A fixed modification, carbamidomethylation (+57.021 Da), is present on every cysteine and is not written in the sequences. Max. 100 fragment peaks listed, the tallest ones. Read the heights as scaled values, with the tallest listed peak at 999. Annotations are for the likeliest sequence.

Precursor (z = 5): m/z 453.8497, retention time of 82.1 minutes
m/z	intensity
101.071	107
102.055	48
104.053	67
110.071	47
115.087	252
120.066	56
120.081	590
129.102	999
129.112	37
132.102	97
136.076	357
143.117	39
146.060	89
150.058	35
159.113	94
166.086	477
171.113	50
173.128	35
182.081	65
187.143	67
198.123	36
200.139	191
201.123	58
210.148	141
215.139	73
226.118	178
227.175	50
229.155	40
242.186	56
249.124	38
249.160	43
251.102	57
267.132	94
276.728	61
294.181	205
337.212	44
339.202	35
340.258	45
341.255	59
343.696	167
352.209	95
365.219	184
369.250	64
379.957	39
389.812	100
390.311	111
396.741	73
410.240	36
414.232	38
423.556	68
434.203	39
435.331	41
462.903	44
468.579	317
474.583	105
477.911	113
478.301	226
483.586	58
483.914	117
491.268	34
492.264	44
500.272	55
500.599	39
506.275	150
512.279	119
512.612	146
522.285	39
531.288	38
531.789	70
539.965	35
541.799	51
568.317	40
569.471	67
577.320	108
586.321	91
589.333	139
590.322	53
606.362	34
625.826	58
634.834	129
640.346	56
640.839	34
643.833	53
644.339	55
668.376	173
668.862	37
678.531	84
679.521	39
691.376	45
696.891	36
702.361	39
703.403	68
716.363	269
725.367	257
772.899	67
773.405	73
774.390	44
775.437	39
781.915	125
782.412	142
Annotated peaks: 101.071: Q immonium, 102.055: a1, 120.081: F immonium, 136.076: Y immonium, 166.086: y1, 294.181: y2, 339.202: IPQ internal, 343.696: y6-NH3 2+, 352.209: y6 2+, 365.219: y3, 410.240: PQLA internal, 414.232: KVAD internal, 478.301: y4, 483.914: b14 3+, 492.264: b10-H2O 2+, 541.799: b11-H2O 2+, 577.320: b12-H2O 2+, 586.321: b12 2+, 589.333: y5-NH3, 606.362: y5, 634.834: b13-H2O 2+, 643.833: b13 2+, 644.339: b13 2+ 13C, 696.891: y12 2+, 703.403: y6, 716.363: b14-H2O 2+, 725.367: b14 2+, 772.899: b15-H2O 2+, 773.405: b15-NH3 2+, 781.915: b15 2+, 782.412: b15 2+ 13C
Candidates:
1) ESAKKQSGGKVADYIPQLAKF, probability 0.99
Modified residues: none
Formula: C102H165N27O31
Monoisotopic mass: 2264.2165 Da
Precursor error: -1.9 ppm
Share of listed intensity explained: 42%
Backbone bonds with an ion: 10 of 20
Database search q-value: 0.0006
Residues whose order the peaks leave open: E1-G9, K10-A12

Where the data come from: The material is from Homo sapiens. The sample: material: prefrontal cortex, sarkosyl-insoluble filament extract; clinical group: FTLD-TDP type C; extract: sarkosyl-insoluble, chymotrypsin digest; fraction: 2. Proteins were digested with chymotrypsin. Instrument: Q Exactive Plus (fragmentation by HCD).